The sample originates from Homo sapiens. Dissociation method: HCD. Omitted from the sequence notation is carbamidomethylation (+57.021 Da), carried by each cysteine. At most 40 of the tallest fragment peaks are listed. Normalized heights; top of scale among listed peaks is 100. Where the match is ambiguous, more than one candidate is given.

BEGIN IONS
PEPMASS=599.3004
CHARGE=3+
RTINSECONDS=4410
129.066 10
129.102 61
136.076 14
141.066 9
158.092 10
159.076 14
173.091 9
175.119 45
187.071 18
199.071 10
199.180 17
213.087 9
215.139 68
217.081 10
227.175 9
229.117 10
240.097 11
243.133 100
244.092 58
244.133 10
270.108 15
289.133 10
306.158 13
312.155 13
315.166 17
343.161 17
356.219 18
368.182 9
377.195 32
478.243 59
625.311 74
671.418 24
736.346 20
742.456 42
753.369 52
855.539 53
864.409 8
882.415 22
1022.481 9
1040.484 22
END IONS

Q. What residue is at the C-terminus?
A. Arginine, written R.

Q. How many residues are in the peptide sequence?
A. The peptide is 16 residues long.

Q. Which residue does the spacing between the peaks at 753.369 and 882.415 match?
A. The spacing of 129.046 matches glutamate (E), whose residue mass is 129.043.

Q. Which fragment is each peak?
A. {"internal-AG": 129.066, "internal-GT-18": 141.066, "y1-17": 158.092, "internal-GT": 159.076, "internal-TA": 173.091, "y1": 175.119, "internal-DT-18": 199.071, "internal-IL-28": 199.180, "a2": 215.139, "internal-DT": 217.081, "internal-IL": 227.175, "internal-LD": 229.117, "b2": 243.133, "y2-17": 289.133, "y2": 306.158, "b3": 356.219, "y6-18^2": 368.182, "y3": 377.195, "y4": 478.243, "y5": 625.311, "y6-17": 736.346, "y6": 753.369, "y7-18": 864.409, "y7": 882.415, "y9": 1040.484}

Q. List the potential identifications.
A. LEILDTAGTEQFTAMR [0.99]

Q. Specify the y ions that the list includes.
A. y1, y2, y3, y4, y5, y6, y7 and y9.